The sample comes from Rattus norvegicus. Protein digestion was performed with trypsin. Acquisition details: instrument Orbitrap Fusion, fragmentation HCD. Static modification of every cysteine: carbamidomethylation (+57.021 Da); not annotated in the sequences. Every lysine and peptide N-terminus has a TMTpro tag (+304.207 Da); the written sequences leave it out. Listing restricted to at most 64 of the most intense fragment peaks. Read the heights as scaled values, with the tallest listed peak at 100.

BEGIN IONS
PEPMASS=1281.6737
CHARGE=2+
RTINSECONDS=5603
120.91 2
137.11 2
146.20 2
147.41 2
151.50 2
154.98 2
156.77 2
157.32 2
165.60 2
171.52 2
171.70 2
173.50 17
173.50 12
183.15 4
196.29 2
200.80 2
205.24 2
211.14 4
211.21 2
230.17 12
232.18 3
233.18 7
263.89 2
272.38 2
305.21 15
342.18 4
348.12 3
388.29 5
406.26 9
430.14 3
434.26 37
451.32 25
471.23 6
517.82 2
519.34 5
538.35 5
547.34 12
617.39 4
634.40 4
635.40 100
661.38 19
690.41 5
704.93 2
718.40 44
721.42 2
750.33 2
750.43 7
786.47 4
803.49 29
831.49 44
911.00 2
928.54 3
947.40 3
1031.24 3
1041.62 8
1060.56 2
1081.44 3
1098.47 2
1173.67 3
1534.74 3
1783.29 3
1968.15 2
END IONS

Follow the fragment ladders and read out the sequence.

Charge 2+ and m/z 1281.6737 put the neutral mass of the precursor at 2561.333 Da.

For the y series, read from the C-terminus and start from water plus a proton (19.018):
y1 451.32: +432.30 = K(+304.21)
y2 538.35: +87.03 = S
y3 635.40: +97.05 = P
y4 750.43: +115.03 = D
y6 1060.56: +310.13 = maybe F + Y; order not shown
Spacing between the final y ion and MH+: 1501.78 = a stretch that the mass alone does not identify

The b-ion series, read from the N-terminus, with a start of 1.007 (one proton):
b1 434.26: +433.25 = E with the terminal +304.21
b2 547.34: +113.08 = L/I
b3 661.38: +114.04 = N
b4 718.40: +57.02 = G
b5 831.49: +113.09 = L/I
b6 928.54: +97.05 = P
b7 1041.62: +113.08 = L/I

The complement of y 1060.56 lies 461.17 from b 1041.62: a stretch that the mass alone does not identify

Putting the steps together: ELNGLPL<gap 461.17><gap 310.13>DPSK. This is not a full sequence. L = Leu or Ile.

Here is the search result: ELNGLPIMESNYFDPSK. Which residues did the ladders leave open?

- MESN: calculated 461.158, observed 461.17
- YF: calculated 310.132, observed 310.13
Calculated mass 2561.333 Da; observed 2561.333 Da.

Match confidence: 0.99
Identified fragments: internal LP-CO at 183.15 | internal LP at 211.14 | whole tag at 305.21 | internal PIM at 342.18 | internal MES at 348.12 | a1+ at 406.26 | b1+ at 434.26 | y1+ at 451.32 | internal PIME at 471.23 | a2+ at 519.34 | y2+ at 538.35 | b2+ at 547.34 | y3-H2O+ at 617.39 | y3+ at 635.40 | b3+ at 661.38 | a4+ at 690.41 | b4+ at 718.40 | y4+ at 750.43 | a5+ at 803.49 | b5+ at 831.49 | b6+ at 928.54 | b7+ at 1041.62 | y6+ at 1060.56